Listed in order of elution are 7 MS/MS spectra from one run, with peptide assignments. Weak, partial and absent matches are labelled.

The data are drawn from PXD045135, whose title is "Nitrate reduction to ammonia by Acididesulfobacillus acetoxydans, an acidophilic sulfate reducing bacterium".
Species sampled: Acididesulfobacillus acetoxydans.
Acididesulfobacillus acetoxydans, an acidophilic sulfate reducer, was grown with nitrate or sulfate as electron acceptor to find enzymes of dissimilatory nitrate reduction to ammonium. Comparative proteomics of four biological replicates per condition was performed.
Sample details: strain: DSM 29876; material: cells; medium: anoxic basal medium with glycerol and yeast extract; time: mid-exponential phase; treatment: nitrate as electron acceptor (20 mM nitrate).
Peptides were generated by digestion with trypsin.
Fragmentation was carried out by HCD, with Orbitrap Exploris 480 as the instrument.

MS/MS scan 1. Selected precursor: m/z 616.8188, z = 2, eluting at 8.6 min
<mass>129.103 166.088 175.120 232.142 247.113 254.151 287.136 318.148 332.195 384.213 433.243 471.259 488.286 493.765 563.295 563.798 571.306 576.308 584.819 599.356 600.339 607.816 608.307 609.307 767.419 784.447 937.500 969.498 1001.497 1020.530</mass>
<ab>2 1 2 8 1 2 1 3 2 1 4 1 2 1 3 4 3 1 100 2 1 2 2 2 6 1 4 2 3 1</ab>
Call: VM(ox)AMPARVEGR
Confidence in the match: almost certain, 99%
Modifications: oxidation on M2 | Share of listed intensity explained: 82% | Cleavages seen: 5 of 10 | Residues the ladder does not order: V1-M2, P5-E9
Marked peaks: y1 175.120, y2 232.142, b2 247.113, b3-CH4SO 254.151, b3 318.148, y7-NH3²⁺ 384.213, y9²⁺ 493.765, prec-CH4SO²⁺ 584.819, prec-H2O²⁺ 607.816, prec-NH3²⁺ 608.307, y7-NH3 767.419, y7 784.447, b9-CH4SO 937.500, y9-NH3 969.498, b9 1001.497

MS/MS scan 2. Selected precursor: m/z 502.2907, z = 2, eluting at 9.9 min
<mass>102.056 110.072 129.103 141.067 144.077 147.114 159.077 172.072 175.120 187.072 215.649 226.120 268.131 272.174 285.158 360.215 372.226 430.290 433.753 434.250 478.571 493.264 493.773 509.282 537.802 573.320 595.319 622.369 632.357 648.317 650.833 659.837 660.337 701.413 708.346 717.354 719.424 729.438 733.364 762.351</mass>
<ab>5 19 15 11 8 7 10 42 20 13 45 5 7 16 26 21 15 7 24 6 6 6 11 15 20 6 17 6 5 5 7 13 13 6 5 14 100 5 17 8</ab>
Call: NGLPLHGPAK
Confidence in the match: almost certain, 99%
Modifications: none | Share of listed intensity explained: 51% | Cleavages seen: 6 of 9 | Residues the ladder does not order: N1-G2, G7-A9
Marked peaks: Imm-H 110.072, y1-H2O 129.103, a2 144.077, y1 147.114, b2 172.072, GPA internal 226.120, b3-NH3 268.131, b3 285.158, y7²⁺ 360.215, y4 372.226, prec-NH3²⁺ 493.773, y5 509.282, PLHGPA internal 573.320, y6 622.369, b6 632.357, y7 719.424

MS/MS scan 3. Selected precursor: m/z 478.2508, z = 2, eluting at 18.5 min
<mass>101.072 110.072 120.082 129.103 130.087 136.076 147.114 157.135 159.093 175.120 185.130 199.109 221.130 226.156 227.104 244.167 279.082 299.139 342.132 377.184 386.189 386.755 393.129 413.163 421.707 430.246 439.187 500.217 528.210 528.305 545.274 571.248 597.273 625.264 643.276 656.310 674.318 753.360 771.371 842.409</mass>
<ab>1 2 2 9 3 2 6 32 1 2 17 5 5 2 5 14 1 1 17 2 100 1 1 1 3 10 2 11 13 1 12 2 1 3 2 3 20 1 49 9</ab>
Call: IAPEDWPK
Confidence in the match: almost certain, 99%
Modifications: none | Share of listed intensity explained: 90% | Cleavages seen: 7 of 7 | Residues the ladder does not order: none
Marked peaks: y1-H2O 129.103, y1-NH3 130.087, y1 147.114, a2 157.135, Imm-W 159.093, b2 185.130, PE-CO internal 199.109, y2-H2O 226.156, PE internal 227.104, y2 244.167, PED internal 342.132, y6-H2O²⁺ 377.184, y6²⁺ 386.189, y7²⁺ 421.707, y3 430.246, PEDW internal 528.210, y4 545.274, PEDWP internal 625.264, y5-H2O 656.310, y5 674.318, y6-H2O 753.360, y6 771.371, y7 842.409

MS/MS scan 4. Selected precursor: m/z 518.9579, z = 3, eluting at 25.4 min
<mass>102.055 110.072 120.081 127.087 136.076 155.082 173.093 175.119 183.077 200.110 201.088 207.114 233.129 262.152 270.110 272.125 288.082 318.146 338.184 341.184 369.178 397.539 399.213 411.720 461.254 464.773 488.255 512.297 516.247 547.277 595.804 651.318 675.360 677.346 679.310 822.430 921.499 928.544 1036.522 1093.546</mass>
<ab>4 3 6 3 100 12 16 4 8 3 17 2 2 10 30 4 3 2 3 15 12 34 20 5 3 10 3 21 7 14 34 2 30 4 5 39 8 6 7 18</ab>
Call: GDDILIPWDRVKK
Confidence in the match: about even, 45%
Not ruled out: something unlisted [about even, 55%]
Marked peaks: b3 288.082, y7²⁺ 464.773, y7 928.544

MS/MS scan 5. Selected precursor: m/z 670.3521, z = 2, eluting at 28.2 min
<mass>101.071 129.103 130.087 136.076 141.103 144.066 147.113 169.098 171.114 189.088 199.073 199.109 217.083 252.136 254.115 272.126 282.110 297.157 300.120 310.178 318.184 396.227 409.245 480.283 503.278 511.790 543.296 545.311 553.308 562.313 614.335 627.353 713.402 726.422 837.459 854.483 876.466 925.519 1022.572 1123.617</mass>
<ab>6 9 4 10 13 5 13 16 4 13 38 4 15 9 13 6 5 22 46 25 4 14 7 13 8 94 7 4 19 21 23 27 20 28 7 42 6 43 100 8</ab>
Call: DTTPAQVFAVYK
Confidence in the match: almost certain, 99%
Modifications: none | Share of listed intensity explained: 91% | Cleavages seen: 10 of 11 | Residues the ladder does not order: D1-T2
Marked peaks: Imm-Q 101.071, y1-H2O 129.103, y1-NH3 130.087, Imm-Y 136.076, PA-CO internal 141.103, y1 147.113, PA internal 169.098, AV internal 171.114, a2 189.088, b2-H2O 199.073, TP internal 199.109, b2 217.083, PAQ internal 297.157, b3-H2O 300.120, y2 310.178, VFA internal 318.184, PAQV internal 396.227, y3 409.245, y4 480.283, y9-NH3²⁺ 503.278, y9²⁺ 511.790, PAQVF internal 543.296, y10-H2O²⁺ 553.308, y10²⁺ 562.313, PAQVFA internal 614.335, y5 627.353, y6 726.422, y7-NH3 837.459, y7 854.483, y8 925.519, y9 1022.572, y10 1123.617

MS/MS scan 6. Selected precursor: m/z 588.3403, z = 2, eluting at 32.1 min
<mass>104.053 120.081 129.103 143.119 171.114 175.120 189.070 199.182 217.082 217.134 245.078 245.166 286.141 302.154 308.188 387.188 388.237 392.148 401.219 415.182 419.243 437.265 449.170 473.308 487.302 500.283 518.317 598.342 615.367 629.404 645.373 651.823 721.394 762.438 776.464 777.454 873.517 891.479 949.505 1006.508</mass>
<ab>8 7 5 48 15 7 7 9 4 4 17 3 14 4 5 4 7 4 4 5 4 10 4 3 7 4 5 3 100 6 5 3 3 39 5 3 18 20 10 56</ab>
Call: MGIPFGVVINK picked at isotope +1
Confidence in the match: highly likely, 85%
Not ruled out: something unlisted [less likely, 15%]
Modifications: none | Share of listed intensity explained: 15% | Cleavages seen: 5 of 10 | Residues the ladder does not order: M1-G2, G6-V7, V8-K11
Marked peaks: Imm-M 104.053, Imm-F 120.081, y1-H2O 129.103, b2 189.070, b3 302.154, y8²⁺ 437.265, y4 473.308, y6 629.404, y7 776.464, y8 873.517
Probably mixed in: GIDEFPVMLR (2+, m/z 588.81): b2 171.114, y1 175.120, b3 286.141, b4 415.182, y3 419.243, y4 518.317, y5 615.367, y6 762.438, y7 891.479, y8 1006.508

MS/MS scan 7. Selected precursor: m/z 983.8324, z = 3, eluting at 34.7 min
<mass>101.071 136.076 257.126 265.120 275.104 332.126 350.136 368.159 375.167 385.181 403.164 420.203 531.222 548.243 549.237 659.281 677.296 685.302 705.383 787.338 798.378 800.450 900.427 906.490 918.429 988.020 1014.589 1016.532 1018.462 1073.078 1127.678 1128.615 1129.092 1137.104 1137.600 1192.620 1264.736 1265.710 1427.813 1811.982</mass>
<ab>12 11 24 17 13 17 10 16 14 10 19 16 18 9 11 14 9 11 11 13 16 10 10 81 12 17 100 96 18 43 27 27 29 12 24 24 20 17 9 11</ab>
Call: EYGAQQQIGYPDTAYHLPVITALSGEK
Confidence in the match: almost certain, 99%
Modifications: none | Share of listed intensity explained: 82% | Cleavages seen: 13 of 26 | Residues the ladder does not order: E1-G3, A4-Q5, P11-D12, T13-A14, P18-I20, T21-K27
Marked peaks: Imm-Q 101.071, Imm-Y 136.076, QQ internal 257.126, a2 265.120, b2-H2O 275.104, b3-H2O 332.126, b3 350.136, b4-H2O 403.164, b5-H2O 531.222, PDTAY internal 548.243, b5 549.237, b6-H2O 659.281, b6 677.296, PDTAYH internal 685.302, y7 705.383, b7-H2O 787.338, y15²⁺ 800.450, b8-H2O 900.427, y17²⁺ 906.490, b8 918.429, y18²⁺ 988.020, y10 1014.589, y19²⁺ 1016.532, y20²⁺ 1073.078, y11 1127.678, y21²⁺ 1137.104, y21²⁺+i 1137.600, y22-NH3²⁺ 1192.620, y12 1264.736, y13 1427.813, y17 1811.982